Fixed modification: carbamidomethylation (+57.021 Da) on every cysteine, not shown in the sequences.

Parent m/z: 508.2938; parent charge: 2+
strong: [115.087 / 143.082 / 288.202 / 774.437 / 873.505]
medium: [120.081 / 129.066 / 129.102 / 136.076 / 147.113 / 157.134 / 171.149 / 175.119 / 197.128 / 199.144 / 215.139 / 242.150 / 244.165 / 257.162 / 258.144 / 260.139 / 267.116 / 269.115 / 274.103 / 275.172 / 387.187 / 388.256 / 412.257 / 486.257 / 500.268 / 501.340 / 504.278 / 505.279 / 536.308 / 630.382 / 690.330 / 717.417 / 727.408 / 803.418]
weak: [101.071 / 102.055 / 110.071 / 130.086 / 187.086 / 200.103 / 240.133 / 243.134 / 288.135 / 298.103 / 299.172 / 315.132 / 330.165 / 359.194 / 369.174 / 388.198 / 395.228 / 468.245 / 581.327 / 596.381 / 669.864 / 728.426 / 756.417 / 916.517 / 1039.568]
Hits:
#1 AAVGSRWLR | 0.98
Chemical formula: C45H74N16O11
Calculated monoisotopic mass: 1014.5723 Da
Precursor mass error: +0.7 ppm
Bond coverage: 6 of 8
Measured neutral mass: 1014.573 Da
Fragment assignments:
* 115.087 = a2
* 143.082 = b2
* 774.437 = y6
* 873.505 = y7
* 288.202 = y2
* 242.150 = b3
* 175.119 = y1
* 717.417 = y5
* 630.382 = y4
* 299.172 = b4

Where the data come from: Proteolysis: trypsin. Analysis was carried out on Q Exactive.